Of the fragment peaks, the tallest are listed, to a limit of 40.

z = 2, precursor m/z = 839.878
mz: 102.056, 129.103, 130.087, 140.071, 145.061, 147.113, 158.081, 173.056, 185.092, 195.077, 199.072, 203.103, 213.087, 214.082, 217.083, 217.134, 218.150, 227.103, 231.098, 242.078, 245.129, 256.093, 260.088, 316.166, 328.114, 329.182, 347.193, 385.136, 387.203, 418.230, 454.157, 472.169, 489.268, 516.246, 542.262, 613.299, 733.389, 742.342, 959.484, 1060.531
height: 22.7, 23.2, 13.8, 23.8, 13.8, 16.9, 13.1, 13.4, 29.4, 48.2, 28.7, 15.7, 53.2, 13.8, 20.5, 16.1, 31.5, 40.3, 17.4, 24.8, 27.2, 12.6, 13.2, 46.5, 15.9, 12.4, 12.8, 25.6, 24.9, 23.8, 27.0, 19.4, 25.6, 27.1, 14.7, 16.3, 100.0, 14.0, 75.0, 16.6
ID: ETDGSETPEPFAAEAK, confident
Mods: none | Chemical formula: C71H107N17O30 | Calculated mass: 1677.7370 Da | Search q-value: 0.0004 | Organism: Mus musculus | Precursor neutral mass: 1677.741 Da | Stretches of unproven order: E1-T2, D3-E6, P8-E9, P10-F11
Marked peaks:
a1: 102.06
y1-18: 129.10
y1-17: 130.09
GS internal: 145.06
y1: 147.11
DG internal: 173.06
TD-18 internal: 199.07
a2: 203.10
b2-18: 213.09
TD internal: 217.08
PF-28 internal: 217.13
y2: 218.15
PE internal: 227.10
b2: 231.10
DGS-18 internal: 242.08
PF internal: 245.13
DGS internal: 260.09
PFA internal: 316.17
b3-18: 328.11
y3-18: 329.18
y3: 347.19
b4-18: 385.14
PFAA internal: 387.20
y4: 418.23
b5-18: 472.17
y5: 489.27
PFAAE internal: 516.25
PEPFA internal: 542.26
PEPFAA internal: 613.30
y7: 733.39
y9: 959.48
y10: 1060.53

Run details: The specimen is from Mus musculus. The sample: material: plantaris tendon; genotype: scleraxis mutant; treatment: mechanical overload; time: 14 days overload; extract: 4 M guanidine-HCl soluble fraction. Proteolytic enzyme: trypsin. Mass spectrometer: Q Exactive.